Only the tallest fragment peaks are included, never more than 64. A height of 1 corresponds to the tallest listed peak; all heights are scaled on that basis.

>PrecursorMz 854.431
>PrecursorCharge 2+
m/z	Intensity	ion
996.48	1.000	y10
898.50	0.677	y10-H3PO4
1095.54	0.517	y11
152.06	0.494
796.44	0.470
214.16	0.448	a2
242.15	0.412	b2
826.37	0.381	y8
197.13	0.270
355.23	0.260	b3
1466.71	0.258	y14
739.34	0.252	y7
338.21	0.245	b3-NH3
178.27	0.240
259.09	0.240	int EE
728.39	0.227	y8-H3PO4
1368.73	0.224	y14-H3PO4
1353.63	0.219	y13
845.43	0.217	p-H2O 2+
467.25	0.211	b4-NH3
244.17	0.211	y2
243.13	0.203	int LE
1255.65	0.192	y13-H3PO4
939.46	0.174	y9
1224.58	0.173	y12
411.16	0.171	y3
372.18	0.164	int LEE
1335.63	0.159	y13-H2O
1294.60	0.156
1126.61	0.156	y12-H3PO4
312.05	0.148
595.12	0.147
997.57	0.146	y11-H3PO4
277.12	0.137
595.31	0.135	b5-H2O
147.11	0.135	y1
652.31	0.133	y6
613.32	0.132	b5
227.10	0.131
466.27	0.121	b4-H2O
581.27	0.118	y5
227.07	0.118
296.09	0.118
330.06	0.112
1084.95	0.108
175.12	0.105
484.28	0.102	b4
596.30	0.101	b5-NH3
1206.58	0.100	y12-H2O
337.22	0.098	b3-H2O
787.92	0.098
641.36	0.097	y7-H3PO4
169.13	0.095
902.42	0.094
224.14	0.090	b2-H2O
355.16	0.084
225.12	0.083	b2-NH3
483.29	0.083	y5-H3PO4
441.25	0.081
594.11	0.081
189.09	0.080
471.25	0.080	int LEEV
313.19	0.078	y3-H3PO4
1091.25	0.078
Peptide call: QLLEEVGLSSAGIS(ph)PK
Probability: 0.99
Formula: C71H123N18O28P
Residues whose order the peaks leave open: Q1-L2, G12-I13

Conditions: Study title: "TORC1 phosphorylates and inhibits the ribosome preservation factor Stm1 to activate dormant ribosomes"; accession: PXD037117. The study covers Saccharomyces cerevisiae and Homo sapiens. The sample: extract: phosphopeptides (Fe(III)-IMAC enrichment). Measurements were performed with Orbitrap Fusion Lumos as the instrument.